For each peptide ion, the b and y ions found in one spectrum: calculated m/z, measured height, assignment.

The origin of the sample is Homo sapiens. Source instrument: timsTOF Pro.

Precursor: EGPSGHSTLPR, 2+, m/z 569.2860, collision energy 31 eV
1) 486.303 0.765 y4
2) 565.237 1.000 b6
3) 573.336 0.555 y5
4) 710.394 0.697 y6
5) 767.416 0.412 y7
6) 854.448 0.538 y8
7) 866.400 0.471 b9

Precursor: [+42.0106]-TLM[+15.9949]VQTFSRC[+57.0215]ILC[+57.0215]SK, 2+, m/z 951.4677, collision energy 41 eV
1) 620.344 0.479 y5
2) 631.312 0.233 b5
3) 732.360 0.604 b6
4) 879.428 0.093 b7
5) 936.475 1.000 y7
6) 966.460 0.219 b8
7) 1170.576 0.525 y9
8) 1271.624 0.465 y10
9) 1282.592 0.130 b10

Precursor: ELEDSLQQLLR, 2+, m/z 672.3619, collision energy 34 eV
1) 288.203 0.783 y2
2) 372.177 0.375 b3
3) 529.346 1.000 y4
4) 574.235 0.650 b5
5) 657.404 0.792 y5
6) 770.488 1.000 y6
7) 857.520 0.550 y7
8) 972.547 0.508 y8
9) 1056.521 0.625 b9
10) 1101.590 0.492 y9

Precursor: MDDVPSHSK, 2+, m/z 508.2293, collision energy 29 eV
1) 362.102 0.836 b3
2) 371.204 1.000 y3
3) 555.289 0.471 y5
4) 769.384 0.793 y7
5) 869.346 0.179 b8
6) 884.411 0.129 y8

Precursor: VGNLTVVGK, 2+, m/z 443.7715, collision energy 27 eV
1) 271.140 0.203 b3
2) 303.203 0.587 y3
3) 402.271 0.220 y4
4) 485.272 0.237 b5
5) 503.319 0.178 y5
6) 584.340 0.203 b6
7) 616.403 0.305 y6
8) 730.446 0.201 y7
9) 740.430 0.181 b8
10) 787.467 1.000 y8

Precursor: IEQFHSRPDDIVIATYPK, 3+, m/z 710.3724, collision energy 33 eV
1) 243.134 0.311 b2
2) 244.166 0.269 y2
3) 328.164 0.132 b5^2
4) 371.193 0.541 b3
5) 396.237 0.397 y7^2
6) 407.229 0.467 y3
7) 449.730 0.533 b7^2
8) 508.277 0.323 y4
9) 518.261 0.265 b4
10) 555.770 0.486 b9^2
11) 579.314 0.482 y5
12) 613.283 0.603 b10^2
13) 616.332 0.311 y11^2
14) 655.320 0.424 b5
15) 669.826 0.817 b11^2
16) 692.398 0.198 y6
17) 694.383 0.572 y12^2
18) 719.360 1.000 b12^2
19) 737.899 0.662 y13^2
20) 742.352 0.121 b6
21) 775.902 0.307 b13^2
22) 791.466 0.261 y7
23) 806.428 0.545 y14^2
24) 811.420 0.428 b14^2
25) 861.944 0.198 b15^2
26) 879.962 0.405 y15^2
27) 898.453 0.245 b7
28) 904.550 0.070 y8
29) 943.476 0.518 b16^2
30) 943.992 0.261 y16^2
31) 992.002 0.498 b17^2
32) 1008.513 0.424 y17^2
33) 1019.577 0.276 y9
34) 1231.657 0.288 y11
35) 1437.712 0.035 b12

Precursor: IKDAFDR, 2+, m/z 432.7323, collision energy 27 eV
1) 290.146 0.296 y2
2) 357.213 0.262 b3
3) 437.214 0.221 y3
4) 508.251 0.545 y4
5) 575.319 0.237 b5
6) 623.278 1.000 y5
7) 751.373 0.259 y6

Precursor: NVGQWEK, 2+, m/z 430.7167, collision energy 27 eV
1) 271.140 0.280 b3
2) 276.155 0.377 y2
3) 462.235 0.336 y3
4) 590.293 0.448 y4
5) 647.315 1.000 y5
6) 714.321 0.243 b6
7) 746.383 0.578 y6